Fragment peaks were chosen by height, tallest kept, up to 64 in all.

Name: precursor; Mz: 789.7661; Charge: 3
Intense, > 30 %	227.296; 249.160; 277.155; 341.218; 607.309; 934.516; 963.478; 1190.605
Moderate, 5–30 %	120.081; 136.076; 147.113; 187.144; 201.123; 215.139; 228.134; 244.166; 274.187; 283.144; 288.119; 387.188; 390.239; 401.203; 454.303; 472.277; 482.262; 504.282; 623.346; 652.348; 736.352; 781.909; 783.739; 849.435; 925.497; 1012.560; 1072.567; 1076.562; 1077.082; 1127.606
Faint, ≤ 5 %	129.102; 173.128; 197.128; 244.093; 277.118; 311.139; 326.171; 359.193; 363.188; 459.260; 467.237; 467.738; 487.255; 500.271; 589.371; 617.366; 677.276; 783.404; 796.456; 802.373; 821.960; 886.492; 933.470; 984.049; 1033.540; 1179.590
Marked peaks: y2 (274.187); y15(2+) (821.960); y17(2+) (934.516); y18(2+) (984.049); y19(2+) (1012.560); y20(2+) (1077.082); y21(2+) (1127.606); b2 (215.139); b4 (401.203); b5 (500.271); b2-18 (197.128); b3-18 (326.171); b5-18 (482.262); a2 (187.144); a5 (472.277); internal-TEG (288.119); internal-TEGV (387.188)
Best hit: ITEGVPQLLIVLTADRSGDDVR
Conf.: 0.90
Modifications: none
Chemical formula: C102H175N29O35
Likely interfering peptide: YFPAGNVVNEGFFEENVLPPK/3 at m/z 789.73, with y1 (147.113); y2 (244.166); b2 (311.139); y3 (341.218); y4 (454.303); y7 (796.456); y8 (925.497); y9 (1072.567)

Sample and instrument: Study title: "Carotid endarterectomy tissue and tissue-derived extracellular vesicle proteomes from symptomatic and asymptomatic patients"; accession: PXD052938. The sample is from Homo sapiens. The digesting enzyme was trypsin. Spectra from Orbitrap Exploris 480, fragmentation method HCD.